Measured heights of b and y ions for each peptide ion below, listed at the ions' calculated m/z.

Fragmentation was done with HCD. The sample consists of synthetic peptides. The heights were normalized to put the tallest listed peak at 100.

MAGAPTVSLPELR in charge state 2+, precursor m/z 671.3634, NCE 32
175.119  3 (y1)
203.085  19 (b2)
260.106  54 (b3)
288.203  8 (y2)
331.143  12 (b4)
506.295  24 (y9^2)
514.298  20 (y4)
627.382  6 (y5)
714.414  29 (y6)
813.483  16 (y7)
914.531  13 (y8)
1011.583  100 (y9)
1082.620  2 (y10)
1139.642  11 (y11)
1210.679  3 (y12)

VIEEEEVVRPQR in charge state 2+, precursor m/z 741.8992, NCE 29
175.119  67 (y1)
213.160  47 (b2)
342.202  18 (b3)
377.738  30 (y6^2)
400.230  82 (y3)
442.259  59 (y7^2)
471.245  11 (b4)
506.780  67 (y8^2)
556.331  12 (y4)
571.302  100 (y9^2)
600.288  10 (b5)
635.823  54 (y10^2)
655.400  9 (y5)
692.365  32 (y11^2)
729.330  25 (b6)
754.468  14 (y6)
828.399  13 (b7)
883.511  8 (y7)
1012.553  3 (y8)
1083.568  41 (b9)
1141.596  4 (y9)
1270.639  13 (y10)
1308.679  35 (b11)

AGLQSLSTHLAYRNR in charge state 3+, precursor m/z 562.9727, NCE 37
129.066  5 (b2)
175.119  10 (y1)
242.150  14 (b3)
289.162  3 (y2)
396.727  2 (y6^2)
457.241  3 (b5)
465.257  11 (y7^2)
515.781  12 (y8^2)
559.297  35 (y9^2)
608.326  1 (y4)
615.839  28 (y10^2)
659.355  100 (y11^2)
679.363  6 (y5)
723.384  43 (y12^2)
779.926  5 (y13^2)
792.448  5 (y6)
808.437  5 (y14^2)
929.506  3 (y7)

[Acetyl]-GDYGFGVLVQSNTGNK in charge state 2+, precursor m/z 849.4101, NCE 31
147.113  41 (y1)
261.156  6 (y2)
318.177  12 (y3)
378.130  53 (b3)
419.225  8 (y4)
435.151  100 (b4)
533.268  12 (y5)
582.219  37 (b5)
620.300  38 (y6)
639.241  70 (b6)
738.309  30 (b7)
748.358  43 (y7)
847.427  47 (y8)
960.511  78 (y9)
1059.579  15 (y10)
1116.601  37 (y11)
1320.691  10 (y13)

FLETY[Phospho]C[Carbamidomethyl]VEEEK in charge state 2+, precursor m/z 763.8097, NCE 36
147.113  57 (y1)
261.160  98 (b2)
276.155  56 (y2)
390.202  10 (b3)
405.198  50 (y3)
534.241  100 (y4)
569.212  9 (y8^2)
633.309  50 (y5)
793.340  81 (y6)
1036.369  56 (y7)
1137.417  72 (y8)
1266.460  22 (y9)

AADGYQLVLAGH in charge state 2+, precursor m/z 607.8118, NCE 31
143.081  58 (b2)
156.077  92 (y1)
213.098  65 (y2)
258.108  27 (b3)
284.135  71 (y3)
315.130  21 (b4)
369.219  3 (y7^2)
397.219  100 (y4)
450.751  3 (y8^2)
478.193  14 (b5)
496.288  71 (y5)
536.775  3 (y10^2)
572.293  3 (y11^2)
606.252  9 (b6)
609.372  76 (y6)
737.430  44 (y7)
818.404  3 (b8)
900.494  17 (y8)
957.515  25 (y9)
1072.542  27 (y10)

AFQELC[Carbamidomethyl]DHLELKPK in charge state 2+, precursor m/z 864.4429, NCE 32
147.113  11 (y1)
219.113  12 (b2)
244.166  100 (y2)
347.171  17 (b3)
372.261  16 (y3)
432.769  2 (y7^2)
476.214  16 (b4)
485.345  8 (y4)
570.298  2 (y9^2)
589.298  4 (b5)
614.387  8 (y5)
626.840  4 (y10^2)
691.361  3 (y11^2)
727.471  3 (y6)
755.390  5 (y12^2)
828.924  3 (y13^2)
979.557  6 (y8)
1001.415  12 (b8)
1114.499  11 (b9)
1139.588  18 (y9)
1243.541  21 (b10)
1252.672  10 (y10)
1356.625  16 (b11)
1381.714  9 (y11)
1484.720  13 (b12)

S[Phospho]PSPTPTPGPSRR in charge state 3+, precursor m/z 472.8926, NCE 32
175.119  8 (y1)
258.156  1 (y4^2)
265.058  14 (b2)
335.193  19 (y6^2)
352.090  4 (b3)
434.243  68 (y8^2)
484.767  23 (y9^2)
515.305  3 (y4)
533.294  100 (y10^2)
572.326  3 (y5)
576.810  22 (y11^2)
625.336  5 (y12^2)
669.379  10 (y6)
867.480  4 (y8)